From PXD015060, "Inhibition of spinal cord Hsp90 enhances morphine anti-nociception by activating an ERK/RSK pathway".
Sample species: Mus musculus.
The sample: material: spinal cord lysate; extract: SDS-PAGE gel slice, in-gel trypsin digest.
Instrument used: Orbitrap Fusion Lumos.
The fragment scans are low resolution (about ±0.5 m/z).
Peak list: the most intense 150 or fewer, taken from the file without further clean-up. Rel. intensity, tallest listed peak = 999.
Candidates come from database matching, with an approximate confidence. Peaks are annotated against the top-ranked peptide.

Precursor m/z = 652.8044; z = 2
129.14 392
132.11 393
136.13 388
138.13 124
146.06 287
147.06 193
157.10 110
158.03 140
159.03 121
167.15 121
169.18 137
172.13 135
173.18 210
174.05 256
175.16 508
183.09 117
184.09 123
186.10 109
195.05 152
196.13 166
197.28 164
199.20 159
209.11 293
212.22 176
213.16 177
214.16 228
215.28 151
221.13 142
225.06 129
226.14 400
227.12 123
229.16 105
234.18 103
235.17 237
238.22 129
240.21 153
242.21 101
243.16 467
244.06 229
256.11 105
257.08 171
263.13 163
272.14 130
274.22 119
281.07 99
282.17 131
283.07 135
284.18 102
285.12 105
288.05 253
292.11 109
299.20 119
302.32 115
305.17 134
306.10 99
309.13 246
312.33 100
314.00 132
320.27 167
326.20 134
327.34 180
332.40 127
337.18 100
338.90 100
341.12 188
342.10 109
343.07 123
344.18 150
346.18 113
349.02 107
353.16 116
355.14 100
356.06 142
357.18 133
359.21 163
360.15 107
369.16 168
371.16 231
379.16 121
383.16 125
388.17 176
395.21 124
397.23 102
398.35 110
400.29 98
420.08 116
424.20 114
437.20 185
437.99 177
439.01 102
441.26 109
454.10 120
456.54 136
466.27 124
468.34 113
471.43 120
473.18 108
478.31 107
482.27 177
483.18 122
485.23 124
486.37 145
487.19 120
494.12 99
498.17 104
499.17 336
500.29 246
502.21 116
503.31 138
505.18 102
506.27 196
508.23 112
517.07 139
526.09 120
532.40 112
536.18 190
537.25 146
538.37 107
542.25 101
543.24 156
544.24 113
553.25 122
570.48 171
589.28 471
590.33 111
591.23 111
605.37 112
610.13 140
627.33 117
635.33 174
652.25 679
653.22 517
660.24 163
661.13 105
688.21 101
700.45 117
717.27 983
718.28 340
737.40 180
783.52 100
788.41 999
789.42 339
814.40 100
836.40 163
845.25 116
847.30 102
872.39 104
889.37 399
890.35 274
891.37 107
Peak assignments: 175.16 -> y_1 +R; 274.22 -> y_2 +V; 502.21 -> y_4 +NN; 589.28 -> y_5 +S; 660.24 -> y_6 +A; 717.27 -> y_7 +G; 788.41 -> y_8 +A; 889.37 -> y_9 +T; 174.05 -> b_1 +(+42.01)-M; 288.05 -> b_2 +N; 157.10 -> y_1-H2O; 256.11 -> y_2-H2O; 499.17 -> b_4-H2O; 146.06 -> a_1; 388.17 -> y_3 or a_3; 590.33 -> y_5 iso1; 718.28 -> y_7 iso1; 789.42 -> y_8 iso1; 890.35 -> y_9 iso1
Assignment: (+42.01)-MNQTAGASNNVR
Confidence in the match: 99%
Modified residues: acetylation on the N-terminus; Formula: C50H85N19O20S; Error: +0.3 ppm; Intensity explained: 24%; Cleavages seen: 10 of 11; Source protein: A-type potassium channel modulatory protein DPP6 (Dpp6, Q9Z218); Location: 1-12